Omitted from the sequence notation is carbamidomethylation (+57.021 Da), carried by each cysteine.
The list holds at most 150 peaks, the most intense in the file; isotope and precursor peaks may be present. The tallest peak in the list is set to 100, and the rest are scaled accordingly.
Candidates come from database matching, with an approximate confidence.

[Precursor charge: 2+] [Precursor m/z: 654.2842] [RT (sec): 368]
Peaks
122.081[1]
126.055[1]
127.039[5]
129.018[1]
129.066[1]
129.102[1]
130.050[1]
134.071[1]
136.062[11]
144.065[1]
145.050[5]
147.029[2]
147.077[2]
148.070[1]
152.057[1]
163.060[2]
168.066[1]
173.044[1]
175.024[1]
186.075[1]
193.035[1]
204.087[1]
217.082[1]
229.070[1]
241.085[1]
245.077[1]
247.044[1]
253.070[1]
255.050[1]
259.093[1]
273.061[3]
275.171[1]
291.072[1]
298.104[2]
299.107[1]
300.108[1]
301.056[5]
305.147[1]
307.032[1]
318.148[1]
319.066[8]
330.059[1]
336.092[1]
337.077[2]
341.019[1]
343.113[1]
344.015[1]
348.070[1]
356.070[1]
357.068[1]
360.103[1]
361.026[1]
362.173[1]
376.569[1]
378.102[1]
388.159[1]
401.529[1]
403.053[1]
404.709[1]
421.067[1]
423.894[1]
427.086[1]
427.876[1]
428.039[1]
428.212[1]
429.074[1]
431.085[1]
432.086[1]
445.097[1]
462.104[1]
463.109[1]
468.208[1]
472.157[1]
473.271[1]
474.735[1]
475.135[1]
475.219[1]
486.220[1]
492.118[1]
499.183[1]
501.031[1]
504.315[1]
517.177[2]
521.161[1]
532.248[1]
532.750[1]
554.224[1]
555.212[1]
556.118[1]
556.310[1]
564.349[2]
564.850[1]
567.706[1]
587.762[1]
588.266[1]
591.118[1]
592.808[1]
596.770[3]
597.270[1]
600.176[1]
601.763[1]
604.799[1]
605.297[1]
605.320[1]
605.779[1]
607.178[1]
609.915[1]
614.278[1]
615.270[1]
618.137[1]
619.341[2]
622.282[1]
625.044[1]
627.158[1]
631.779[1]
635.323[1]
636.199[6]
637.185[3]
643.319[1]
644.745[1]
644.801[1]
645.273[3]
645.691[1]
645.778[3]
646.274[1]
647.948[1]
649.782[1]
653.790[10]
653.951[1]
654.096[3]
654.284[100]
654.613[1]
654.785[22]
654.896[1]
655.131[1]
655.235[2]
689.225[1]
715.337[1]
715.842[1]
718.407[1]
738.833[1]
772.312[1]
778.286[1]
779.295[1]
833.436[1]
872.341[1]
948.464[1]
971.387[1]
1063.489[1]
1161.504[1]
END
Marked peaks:
129.066: y1-H2O
130.050: y1-NH3
147.077: y1
217.082: a2
245.077: b2
275.171: y2
360.103: b3
474.735: y8²⁺
475.135: b4
504.315: y4
532.248: y9²⁺
532.750: y9²⁺ 13C
587.762: y10-H2O²⁺
588.266: y10-H2O²⁺ 13C
596.770: y10²⁺
597.270: y10²⁺ 13C
619.341: y5
645.273: parent-H2O²⁺
645.778: parent-H2O²⁺ 13C
646.274: parent-H2O²⁺ 13C2
654.284: parent²⁺
654.785: parent²⁺ 13C
689.225: b6
718.407: y6
833.436: y7
948.464: y8
1063.489: y9
Candidates, best first:
* DEDDDVDTKKQ - 99%
Molecular formula: C51H82N14O26 | Precursor error: +1.1 ppm | Bond coverage: 9 of 10 | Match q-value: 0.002 | From protein: Prothymosin alpha (PTMA, P06454) | Residues the ladder does not order: T8-K9

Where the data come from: The sample was prepared from Homo sapiens. The sample: strain: A375; material: melanoma cells; extract: MHC class I immunopeptides (mild acid elution); method: Orbitrap Astral, data dependent acquisition. Undigested sample; no protease applied. Method used for fragmentation: HCD.